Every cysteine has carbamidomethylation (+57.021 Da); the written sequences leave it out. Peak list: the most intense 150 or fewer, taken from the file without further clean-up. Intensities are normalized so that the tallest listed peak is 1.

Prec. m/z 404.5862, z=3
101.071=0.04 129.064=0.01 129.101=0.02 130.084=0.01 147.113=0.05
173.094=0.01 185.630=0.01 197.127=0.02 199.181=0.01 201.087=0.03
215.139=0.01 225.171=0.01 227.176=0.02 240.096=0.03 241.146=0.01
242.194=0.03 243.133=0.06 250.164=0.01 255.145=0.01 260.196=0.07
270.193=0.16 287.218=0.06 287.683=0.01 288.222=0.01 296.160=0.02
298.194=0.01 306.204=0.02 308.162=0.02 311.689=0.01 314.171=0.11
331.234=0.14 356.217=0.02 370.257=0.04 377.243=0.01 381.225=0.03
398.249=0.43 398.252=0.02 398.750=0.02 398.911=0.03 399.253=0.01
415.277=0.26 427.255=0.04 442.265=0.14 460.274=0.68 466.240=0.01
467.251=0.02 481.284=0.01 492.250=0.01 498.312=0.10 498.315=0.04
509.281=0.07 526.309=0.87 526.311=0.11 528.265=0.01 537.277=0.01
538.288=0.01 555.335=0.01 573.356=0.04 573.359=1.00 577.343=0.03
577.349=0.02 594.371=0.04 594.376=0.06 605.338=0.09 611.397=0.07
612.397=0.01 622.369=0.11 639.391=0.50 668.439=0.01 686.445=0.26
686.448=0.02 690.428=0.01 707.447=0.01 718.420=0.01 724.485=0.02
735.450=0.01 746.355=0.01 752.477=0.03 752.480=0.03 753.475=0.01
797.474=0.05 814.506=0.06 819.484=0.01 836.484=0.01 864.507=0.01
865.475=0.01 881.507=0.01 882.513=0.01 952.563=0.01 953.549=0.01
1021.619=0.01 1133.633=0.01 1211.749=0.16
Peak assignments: 147.113 y1 +K, 260.196 y2 +L, 331.234 y3 +A, 460.274 y4 +E, 573.359 y5 +I, 686.445 y6 +L, 814.506 y7 +Q, 270.193 b2 +RL, 398.252 b3 +Q, 526.309 b4 +Q, 639.391 b5 +L, 752.477 b6 +I, 952.563 b8 +EA, 129.101 y1-H2O, 130.084 y1-NH3, 442.265 y4-H2O, 668.439 y6-H2O, 797.474 y7-NH3, 381.225 b3-NH3, 509.281 b4-NH3, 255.145 b4-NH3 2+, 622.369 b5-NH3, 311.689 b5-NH3 2+, 735.450 b6-NH3, 242.194 a2, 370.257 a3, 498.315 a4, 611.397 a5, 724.485 a6, 398.911 precursor-NH3 3+, 1211.749 precursor, 173.094 internal EA-CO, 199.181 internal LI-CO, 201.087 internal EA, 215.139 internal IE-CO, 227.176 internal LI, 243.133 internal IE, 296.160 internal IEA-H2O, 314.171 internal IEA, 356.217 internal LIE, 427.255 internal LIEA, 101.071 Q immonium, 399.253 b3 iso1, 612.397 a5 iso1, 753.475 b6 iso1
Candidate peptides:
  RLQQLIEALK (very strong, 99%)
PTMs: none
Formula: C54H98N16O15
Theoretical neutral mass: 1210.7398 Da
Mass error: -2.5 ppm
Explained intensity: 76%
Bond coverage: 8 of 9
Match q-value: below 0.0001
Residues the ladder does not order: R1-L2

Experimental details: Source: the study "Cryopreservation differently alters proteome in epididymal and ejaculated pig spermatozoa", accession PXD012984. Origin (species): Sus scrofa domesticus. Sample conditions: material: spermatozoa. enzyme=trypsin. These spectra were measured on TripleTOF 5600.